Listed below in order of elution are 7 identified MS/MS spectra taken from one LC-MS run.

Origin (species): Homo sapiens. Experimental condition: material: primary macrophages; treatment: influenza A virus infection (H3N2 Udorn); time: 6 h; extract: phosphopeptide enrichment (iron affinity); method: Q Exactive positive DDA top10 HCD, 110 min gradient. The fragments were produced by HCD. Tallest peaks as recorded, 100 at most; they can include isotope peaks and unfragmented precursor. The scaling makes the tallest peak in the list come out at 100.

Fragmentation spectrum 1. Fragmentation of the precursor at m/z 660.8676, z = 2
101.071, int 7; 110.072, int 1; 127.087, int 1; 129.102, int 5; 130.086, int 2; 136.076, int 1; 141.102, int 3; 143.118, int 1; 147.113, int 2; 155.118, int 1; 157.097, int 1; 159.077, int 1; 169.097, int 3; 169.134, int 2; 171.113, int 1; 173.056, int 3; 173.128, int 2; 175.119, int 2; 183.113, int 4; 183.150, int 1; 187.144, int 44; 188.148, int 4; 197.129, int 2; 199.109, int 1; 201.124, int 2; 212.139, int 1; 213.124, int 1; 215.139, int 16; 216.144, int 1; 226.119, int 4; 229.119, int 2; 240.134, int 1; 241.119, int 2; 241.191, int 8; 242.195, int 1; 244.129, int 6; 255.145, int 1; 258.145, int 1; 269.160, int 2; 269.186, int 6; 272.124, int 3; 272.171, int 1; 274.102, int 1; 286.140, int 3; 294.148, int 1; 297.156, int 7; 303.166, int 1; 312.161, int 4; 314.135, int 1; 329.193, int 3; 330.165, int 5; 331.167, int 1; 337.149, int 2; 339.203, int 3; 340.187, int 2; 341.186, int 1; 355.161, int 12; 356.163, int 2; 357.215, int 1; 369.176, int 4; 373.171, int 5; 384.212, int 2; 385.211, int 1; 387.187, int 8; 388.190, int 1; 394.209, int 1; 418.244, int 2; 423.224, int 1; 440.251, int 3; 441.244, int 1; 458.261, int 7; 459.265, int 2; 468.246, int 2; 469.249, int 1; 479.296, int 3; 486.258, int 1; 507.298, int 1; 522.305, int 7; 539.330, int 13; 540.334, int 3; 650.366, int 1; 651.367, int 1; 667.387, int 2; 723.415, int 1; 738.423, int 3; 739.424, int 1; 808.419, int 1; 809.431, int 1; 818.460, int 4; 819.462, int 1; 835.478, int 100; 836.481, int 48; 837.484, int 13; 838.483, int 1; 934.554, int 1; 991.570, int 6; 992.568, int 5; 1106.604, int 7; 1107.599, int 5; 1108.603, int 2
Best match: TLN(deam)GVPAQPLGPR
Match probability: 99%
Fragment annotation: 175.119 y1 | 272.171 y2 | 329.193 y3 | 539.330 y5 | 667.387 y6 | 738.423 y7 | 835.478 y8 | 418.244 y8^2+ | 934.554 y9 | 991.570 y10 | 1106.604 y11 | 215.139 b2 | 330.165 b3 | 387.187 b4 | 486.258 b5 | 255.145 y2-NH3 | 522.305 y5-NH3 | 650.366 y6-NH3 | 818.460 y8-NH3 | 197.129 b2-H2O | 369.176 b4-H2O | 468.246 b5-H2O | 187.144 a2 | 458.261 a5 | 129.102 int(GV-CO) | 141.102 int(PA-CO) | 143.118 int(LG-CO) | 157.097 int(GV) | 169.097 int(PA) | 171.113 int(LG) | 173.056 int(N(deam)G) | 201.124 int(LN(deam)-CO) | 226.119 int(QP) | 229.119 int(LN(deam)) | 272.124 int(N(deam)GV) | 286.140 int(LN(deam)G) | 297.156 int(PAQ) | 339.203 int(QPL) | 385.211 int(LN(deam)GV) | 394.209 int(PAQP) | 101.071 imm(Q) | 188.148 a2 isotope | 216.144 b2 isotope | 331.167 b3 isotope | 388.190 b4 isotope | 459.265 a5 isotope | 469.249 b5-H2O isotope | 540.334 y5 isotope | 651.367 y6-NH3 isotope | 739.424 y7 isotope | 819.462 y8-NH3 isotope | 836.481 y8 isotope | 837.484 y8 2nd isotope | 838.483 y8 3rd isotope | 992.568 y10 isotope | 1107.599 y11 isotope | 1108.603 y11 2nd isotope

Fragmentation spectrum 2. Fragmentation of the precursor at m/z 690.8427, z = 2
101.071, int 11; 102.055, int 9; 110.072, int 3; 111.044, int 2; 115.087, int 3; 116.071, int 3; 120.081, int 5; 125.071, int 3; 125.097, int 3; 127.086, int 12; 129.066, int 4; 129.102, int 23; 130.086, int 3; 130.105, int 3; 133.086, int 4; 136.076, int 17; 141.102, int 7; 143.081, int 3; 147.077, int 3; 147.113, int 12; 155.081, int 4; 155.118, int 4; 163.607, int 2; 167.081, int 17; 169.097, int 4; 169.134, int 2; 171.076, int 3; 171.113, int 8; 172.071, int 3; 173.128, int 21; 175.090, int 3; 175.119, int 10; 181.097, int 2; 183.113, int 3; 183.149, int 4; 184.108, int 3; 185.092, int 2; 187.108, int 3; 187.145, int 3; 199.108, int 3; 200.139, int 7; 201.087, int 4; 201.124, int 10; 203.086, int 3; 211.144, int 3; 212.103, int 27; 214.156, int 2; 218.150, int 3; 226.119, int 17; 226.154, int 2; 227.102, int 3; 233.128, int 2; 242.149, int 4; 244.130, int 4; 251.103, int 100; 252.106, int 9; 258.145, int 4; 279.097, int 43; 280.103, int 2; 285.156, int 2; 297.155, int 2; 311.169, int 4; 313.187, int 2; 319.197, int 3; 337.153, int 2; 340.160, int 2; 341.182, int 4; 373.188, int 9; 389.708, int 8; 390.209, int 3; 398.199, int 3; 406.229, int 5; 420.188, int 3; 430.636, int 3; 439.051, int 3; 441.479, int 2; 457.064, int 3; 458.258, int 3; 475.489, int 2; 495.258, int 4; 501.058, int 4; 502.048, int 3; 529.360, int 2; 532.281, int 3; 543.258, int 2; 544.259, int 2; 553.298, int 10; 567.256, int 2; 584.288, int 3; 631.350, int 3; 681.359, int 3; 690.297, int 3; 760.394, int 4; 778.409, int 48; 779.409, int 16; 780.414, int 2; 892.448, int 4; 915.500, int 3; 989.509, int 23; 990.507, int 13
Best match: DYLPNPQFSTAK
Match probability: 99%
Fragment annotation: 147.113 y1 | 218.150 y2 | 319.197 y3 | 406.229 y4 | 553.298 y5 | 681.359 y6 | 341.182 y6^2+ | 778.409 y7 | 389.708 y7^2+ | 892.448 y8 | 989.509 y9 | 495.258 y9^2+ | 279.097 b2 | 129.102 y1-H2O | 130.086 y1-NH3 | 200.139 y2-H2O | 201.124 y2-NH3 | 760.394 y7-H2O | 251.103 a2 | 183.149 int(LP-CO) | 184.108 int(PN-CO) | 211.144 int(LP) | 212.103 int(PN) | 226.119 int(PQ) | 340.160 int(NPQ) | 373.188 int(PQF) | 101.071 imm(Q) | 120.081 imm(F) | 136.076 imm(Y) | 130.105 y1-H2O isotope | 252.106 a2 isotope | 280.103 b2 isotope | 390.209 y7^2+ isotope | 779.409 y7 isotope | 780.414 y7 2nd isotope | 990.507 y9 isotope

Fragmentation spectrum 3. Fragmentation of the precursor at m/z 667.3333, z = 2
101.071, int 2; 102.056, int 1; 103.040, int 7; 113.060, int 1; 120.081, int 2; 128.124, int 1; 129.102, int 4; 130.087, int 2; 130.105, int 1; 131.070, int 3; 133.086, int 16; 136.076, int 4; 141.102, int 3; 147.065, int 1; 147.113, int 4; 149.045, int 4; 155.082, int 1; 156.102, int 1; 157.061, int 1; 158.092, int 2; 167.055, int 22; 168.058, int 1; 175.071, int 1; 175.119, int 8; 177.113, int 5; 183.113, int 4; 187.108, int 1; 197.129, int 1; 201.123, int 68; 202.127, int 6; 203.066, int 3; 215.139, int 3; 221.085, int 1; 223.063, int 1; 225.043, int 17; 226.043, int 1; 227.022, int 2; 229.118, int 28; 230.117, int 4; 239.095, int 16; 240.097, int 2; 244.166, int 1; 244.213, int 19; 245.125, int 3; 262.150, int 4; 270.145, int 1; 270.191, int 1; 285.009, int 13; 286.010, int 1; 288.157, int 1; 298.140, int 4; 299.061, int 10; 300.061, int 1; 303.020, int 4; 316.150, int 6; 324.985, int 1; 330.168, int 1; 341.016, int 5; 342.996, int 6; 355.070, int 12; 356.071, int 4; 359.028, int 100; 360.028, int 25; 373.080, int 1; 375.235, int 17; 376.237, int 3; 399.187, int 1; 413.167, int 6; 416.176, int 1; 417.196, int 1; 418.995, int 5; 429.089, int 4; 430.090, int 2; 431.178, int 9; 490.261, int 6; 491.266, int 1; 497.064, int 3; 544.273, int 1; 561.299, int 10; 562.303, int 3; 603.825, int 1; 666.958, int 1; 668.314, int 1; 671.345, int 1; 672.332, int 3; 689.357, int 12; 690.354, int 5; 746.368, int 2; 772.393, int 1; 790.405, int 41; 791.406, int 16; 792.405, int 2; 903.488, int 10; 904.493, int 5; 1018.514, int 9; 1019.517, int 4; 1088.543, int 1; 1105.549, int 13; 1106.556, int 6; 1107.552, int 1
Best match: DLSDITQADLSR
Match probability: 99%
Fragment annotation: 175.119 y1 | 262.150 y2 | 375.235 y3 | 490.261 y4 | 561.299 y5 | 689.357 y6 | 790.405 y7 | 903.488 y8 | 1018.514 y9 | 1105.549 y10 | 229.118 b2 | 316.150 b3 | 431.178 b4 | 158.092 y1-NH3 | 245.125 y2-NH3 | 544.273 y5-NH3 | 671.345 y6-H2O | 672.332 y6-NH3 | 772.393 y7-H2O | 298.140 b3-H2O | 413.167 b4-H2O | 201.123 a2 | 288.157 a3 | 175.071 int(SD-CO) | 197.129 int(IT-H2O) | 203.066 int(SD) | 215.139 int(IT) | 330.168 int(DIT) | 416.176 int(TQAD) | 417.196 int(SDIT) | 101.071 imm(Q) | 202.127 a2 isotope | 376.237 y3 isotope | 491.266 y4 isotope | 562.303 y5 isotope | 690.354 y6 isotope | 791.406 y7 isotope | 792.405 y7 2nd isotope | 904.493 y8 isotope | 1019.517 y9 isotope | 1106.556 y10 isotope | 1107.552 y10 2nd isotope

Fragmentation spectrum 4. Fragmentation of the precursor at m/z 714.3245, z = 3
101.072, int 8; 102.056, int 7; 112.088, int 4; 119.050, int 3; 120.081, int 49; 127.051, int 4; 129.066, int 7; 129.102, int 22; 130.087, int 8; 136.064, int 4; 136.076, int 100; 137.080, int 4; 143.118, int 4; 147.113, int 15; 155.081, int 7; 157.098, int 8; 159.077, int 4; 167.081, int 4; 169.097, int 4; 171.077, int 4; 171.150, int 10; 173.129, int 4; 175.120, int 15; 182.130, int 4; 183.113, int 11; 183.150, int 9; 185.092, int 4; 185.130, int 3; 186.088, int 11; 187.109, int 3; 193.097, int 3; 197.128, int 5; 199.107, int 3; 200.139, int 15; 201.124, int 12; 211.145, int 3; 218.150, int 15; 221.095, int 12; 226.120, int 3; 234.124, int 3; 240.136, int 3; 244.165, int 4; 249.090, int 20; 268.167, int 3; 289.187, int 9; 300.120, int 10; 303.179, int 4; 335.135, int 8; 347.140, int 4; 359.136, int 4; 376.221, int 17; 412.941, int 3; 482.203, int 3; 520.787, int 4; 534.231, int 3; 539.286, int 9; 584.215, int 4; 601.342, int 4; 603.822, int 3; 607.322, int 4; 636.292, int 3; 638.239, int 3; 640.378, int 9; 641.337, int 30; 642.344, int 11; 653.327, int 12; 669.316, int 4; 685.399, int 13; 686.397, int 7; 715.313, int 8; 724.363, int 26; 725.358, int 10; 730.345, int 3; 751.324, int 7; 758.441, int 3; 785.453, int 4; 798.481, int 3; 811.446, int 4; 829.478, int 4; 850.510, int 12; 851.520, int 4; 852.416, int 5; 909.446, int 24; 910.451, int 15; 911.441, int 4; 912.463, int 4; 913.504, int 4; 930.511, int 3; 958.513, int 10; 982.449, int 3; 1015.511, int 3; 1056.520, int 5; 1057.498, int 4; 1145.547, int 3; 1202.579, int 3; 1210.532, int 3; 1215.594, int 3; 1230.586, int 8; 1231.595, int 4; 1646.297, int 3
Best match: M(ox)TSSASGIYGNFGQANYSAAK
Match probability: 99%
Fragment annotation: 147.113 y1 | 218.150 y2 | 289.187 y3 | 376.221 y4 | 539.286 y5 | 653.327 y6 | 724.363 y7 | 852.416 y8 | 909.446 y9 | 1056.520 y10 | 249.090 b2 | 638.239 b7 | 751.324 b8 | 129.102 y1-H2O | 130.087 y1-NH3 | 200.139 y2-H2O | 201.124 y2-NH3 | 636.292 y6-NH3 | 1210.532 y12-NH3 | 185.092 b2-CH4SO | 221.095 a2 | 159.077 int(SA) | 186.088 int(GQ) | 335.135 int(YGN) | 482.203 int(YGNF) | 101.072 imm(Q) | 120.081 imm(F) | 136.076 imm(Y) | 137.080 imm(Y) isotope | 910.451 y9 isotope

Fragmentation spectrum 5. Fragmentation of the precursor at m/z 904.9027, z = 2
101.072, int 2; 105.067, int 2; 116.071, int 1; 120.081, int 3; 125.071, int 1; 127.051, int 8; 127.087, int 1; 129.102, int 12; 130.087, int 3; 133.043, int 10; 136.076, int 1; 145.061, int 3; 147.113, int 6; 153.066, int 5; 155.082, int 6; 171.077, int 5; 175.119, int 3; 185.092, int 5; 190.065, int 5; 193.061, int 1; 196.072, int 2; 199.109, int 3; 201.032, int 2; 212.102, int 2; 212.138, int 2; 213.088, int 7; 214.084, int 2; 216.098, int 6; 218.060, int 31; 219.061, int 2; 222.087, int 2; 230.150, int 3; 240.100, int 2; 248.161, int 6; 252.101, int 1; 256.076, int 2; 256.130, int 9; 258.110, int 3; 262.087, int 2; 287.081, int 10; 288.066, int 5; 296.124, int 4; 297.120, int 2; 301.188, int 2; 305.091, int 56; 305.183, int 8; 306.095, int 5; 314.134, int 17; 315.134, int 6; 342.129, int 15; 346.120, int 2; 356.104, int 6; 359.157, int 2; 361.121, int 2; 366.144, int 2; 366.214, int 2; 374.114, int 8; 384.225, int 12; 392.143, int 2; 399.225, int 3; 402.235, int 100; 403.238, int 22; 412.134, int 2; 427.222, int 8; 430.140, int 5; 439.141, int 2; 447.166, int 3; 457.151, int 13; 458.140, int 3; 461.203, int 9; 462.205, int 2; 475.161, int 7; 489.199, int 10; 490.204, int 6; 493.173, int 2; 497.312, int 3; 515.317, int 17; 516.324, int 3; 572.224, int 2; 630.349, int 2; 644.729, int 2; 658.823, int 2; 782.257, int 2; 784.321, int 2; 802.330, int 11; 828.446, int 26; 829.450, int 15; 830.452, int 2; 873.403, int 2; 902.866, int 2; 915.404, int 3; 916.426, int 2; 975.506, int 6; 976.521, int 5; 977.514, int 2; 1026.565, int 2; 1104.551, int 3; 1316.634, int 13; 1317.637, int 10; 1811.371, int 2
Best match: C(cam)GSSTPDEFPTDIPGTK
Match probability: 99%
Fragment annotation: 147.113 y1 | 248.161 y2 | 305.183 y3 | 402.235 y4 | 515.317 y5 | 630.349 y6 | 828.446 y8 | 975.506 y9 | 1104.551 y10 | 1316.634 y12 | 658.823 y12^2+ | 218.060 b2 | 305.091 b3 | 493.173 b5 | 129.102 y1-H2O | 130.087 y1-NH3 | 230.150 y2-H2O | 384.225 y4-H2O | 497.312 y5-H2O | 287.081 b3-H2O | 374.114 b4-H2O | 475.161 b5-H2O | 133.043 a1 | 190.065 a2 | 127.051 int(GS-H2O) | 127.087 int(PG-CO) | 145.061 int(GS) | 155.082 int(PG) | 185.092 int(PD-CO) | 199.109 int(TP) | 213.088 int(PD) | 256.130 int(PGT) | 296.124 int(TPD-H2O) | 314.134 int(TPD) | 342.129 int(PDE) | 392.143 int(DEF) | 427.222 int(PTDI) | 461.203 int(FPTD) | 489.199 int(PDEF) | 120.081 imm(F) | 219.061 b2 isotope | 306.095 b3 isotope | 403.238 y4 isotope | 462.205 int(FPTD) isotope | 490.204 int(PDEF) isotope | 516.324 y5 isotope | 829.450 y8 isotope | 830.452 y8 2nd isotope | 1317.637 y12 isotope

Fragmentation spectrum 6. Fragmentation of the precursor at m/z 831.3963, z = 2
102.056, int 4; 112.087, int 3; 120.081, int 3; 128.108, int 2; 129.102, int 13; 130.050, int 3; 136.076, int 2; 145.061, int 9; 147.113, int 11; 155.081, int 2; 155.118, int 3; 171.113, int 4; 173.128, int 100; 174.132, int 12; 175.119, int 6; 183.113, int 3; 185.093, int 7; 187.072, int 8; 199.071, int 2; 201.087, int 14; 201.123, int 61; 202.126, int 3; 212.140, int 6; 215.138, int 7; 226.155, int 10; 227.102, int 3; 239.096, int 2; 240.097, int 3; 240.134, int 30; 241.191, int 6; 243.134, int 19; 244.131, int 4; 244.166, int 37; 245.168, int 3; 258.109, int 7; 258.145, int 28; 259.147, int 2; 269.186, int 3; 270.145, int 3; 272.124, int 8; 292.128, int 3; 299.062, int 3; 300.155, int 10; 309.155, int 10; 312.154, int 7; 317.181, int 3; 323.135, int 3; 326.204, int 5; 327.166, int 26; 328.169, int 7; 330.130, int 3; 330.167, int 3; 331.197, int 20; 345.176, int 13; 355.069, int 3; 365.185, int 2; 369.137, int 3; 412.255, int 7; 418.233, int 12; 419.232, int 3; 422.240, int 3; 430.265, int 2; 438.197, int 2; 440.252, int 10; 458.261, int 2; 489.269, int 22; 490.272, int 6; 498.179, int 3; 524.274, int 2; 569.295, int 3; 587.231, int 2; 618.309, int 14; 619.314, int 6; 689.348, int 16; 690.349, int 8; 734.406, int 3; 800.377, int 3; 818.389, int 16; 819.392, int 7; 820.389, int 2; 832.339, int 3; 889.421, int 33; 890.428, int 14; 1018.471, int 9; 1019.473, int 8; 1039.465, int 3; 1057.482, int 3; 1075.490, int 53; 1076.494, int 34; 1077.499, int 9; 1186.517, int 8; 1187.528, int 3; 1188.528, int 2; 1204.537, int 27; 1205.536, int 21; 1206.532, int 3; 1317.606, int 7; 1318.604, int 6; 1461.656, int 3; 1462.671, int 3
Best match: SLGSLEGEAEAEASSPK
Match probability: 99%
Fragment annotation: 147.113 y1 | 244.166 y2 | 331.197 y3 | 418.233 y4 | 489.269 y5 | 618.309 y6 | 689.348 y7 | 818.389 y8 | 889.421 y9 | 1018.471 y10 | 1075.490 y11 | 1204.537 y12 | 1317.606 y13 | 201.123 b2 | 258.145 b3 | 345.176 b4 | 458.261 b5 | 129.102 y1-H2O | 226.155 y2-H2O | 800.377 y8-H2O | 1057.482 y11-H2O | 1186.517 y12-H2O | 183.113 b2-H2O | 240.134 b3-H2O | 327.166 b4-H2O | 440.252 b5-H2O | 569.295 b6-H2O | 173.128 a2 | 317.181 a4 | 430.265 a5 | 145.061 int(GS) | 171.113 int(LG) | 185.093 int(SP) | 187.072 int(EG) | 201.087 int(EA) | 215.138 int(LE-CO) | 240.097 int(GEA-H2O) | 243.134 int(LE) | 258.109 int(GEA) | 272.124 int(AEA) | 300.155 int(LEG) | 312.154 int(SLE-H2O) | 330.130 int(EAE) | 330.167 int(SLE) | 102.056 imm(E) | 174.132 a2 isotope | 202.126 b2 isotope | 245.168 y2 isotope | 259.147 b3 isotope | 328.169 b4-H2O isotope | 419.232 y4 isotope | 490.272 y5 isotope | 619.314 y6 isotope | 690.349 y7 isotope | 819.392 y8 isotope | 820.389 y8 2nd isotope | 890.428 y9 isotope | 1019.473 y10 isotope | 1076.494 y11 isotope | 1077.499 y11 2nd isotope | 1187.528 y12-H2O isotope | 1188.528 y12-H2O 2nd isotope | 1205.536 y12 isotope | 1206.532 y12 2nd isotope | 1318.604 y13 isotope

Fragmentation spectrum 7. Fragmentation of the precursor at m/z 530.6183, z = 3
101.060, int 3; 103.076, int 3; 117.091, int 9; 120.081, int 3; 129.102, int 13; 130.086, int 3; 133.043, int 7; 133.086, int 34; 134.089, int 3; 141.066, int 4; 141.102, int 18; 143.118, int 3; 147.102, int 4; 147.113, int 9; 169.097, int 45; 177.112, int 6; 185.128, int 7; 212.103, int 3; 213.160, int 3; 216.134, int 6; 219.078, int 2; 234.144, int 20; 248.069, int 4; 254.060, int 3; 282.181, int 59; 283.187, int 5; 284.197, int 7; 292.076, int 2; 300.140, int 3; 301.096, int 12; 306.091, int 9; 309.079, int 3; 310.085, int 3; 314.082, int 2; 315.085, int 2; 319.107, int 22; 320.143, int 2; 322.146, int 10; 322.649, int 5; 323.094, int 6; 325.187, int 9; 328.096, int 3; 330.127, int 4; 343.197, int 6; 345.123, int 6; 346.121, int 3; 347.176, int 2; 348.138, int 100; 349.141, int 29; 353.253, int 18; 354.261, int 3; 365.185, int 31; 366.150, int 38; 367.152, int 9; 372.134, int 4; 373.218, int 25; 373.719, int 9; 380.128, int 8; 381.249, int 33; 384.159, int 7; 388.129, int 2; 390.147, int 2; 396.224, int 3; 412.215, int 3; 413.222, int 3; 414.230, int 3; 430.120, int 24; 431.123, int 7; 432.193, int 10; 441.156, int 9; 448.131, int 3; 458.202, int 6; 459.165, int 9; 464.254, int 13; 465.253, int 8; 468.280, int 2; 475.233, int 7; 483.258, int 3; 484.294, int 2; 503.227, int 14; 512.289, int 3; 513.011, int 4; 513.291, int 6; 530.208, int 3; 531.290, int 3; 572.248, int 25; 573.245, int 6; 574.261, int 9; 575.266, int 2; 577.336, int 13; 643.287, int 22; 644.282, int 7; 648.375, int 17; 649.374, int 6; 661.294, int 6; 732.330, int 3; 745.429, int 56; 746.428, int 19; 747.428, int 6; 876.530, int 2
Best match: C(cam)SALAASALPALVMSK
Match probability: 99%
Fragment annotation: 147.113 y1 | 234.144 y2 | 365.185 y3 | 464.254 y4 | 577.336 y5 | 648.375 y6 | 745.429 y7 | 373.218 y7^2+ | 248.069 b2 | 319.107 b3 | 432.193 b4 | 503.227 b5 | 574.261 b6 | 661.294 b7 | 732.330 b8 | 129.102 y1-H2O | 130.086 y1-NH3 | 216.134 y2-H2O | 347.176 y3-H2O | 301.096 b3-H2O | 643.287 b7-H2O | 133.043 a1 | 475.233 a5 | 282.181 int(ALP) | 284.197 int(ALV) | 343.197 int(SALA) | 381.249 int(PALV) | 512.289 int(PALVM) | 283.187 int(ALP) isotope | 373.719 y7^2+ isotope | 465.253 y4 isotope | 575.266 b6 isotope | 649.374 y6 isotope | 746.428 y7 isotope | 747.428 y7 2nd isotope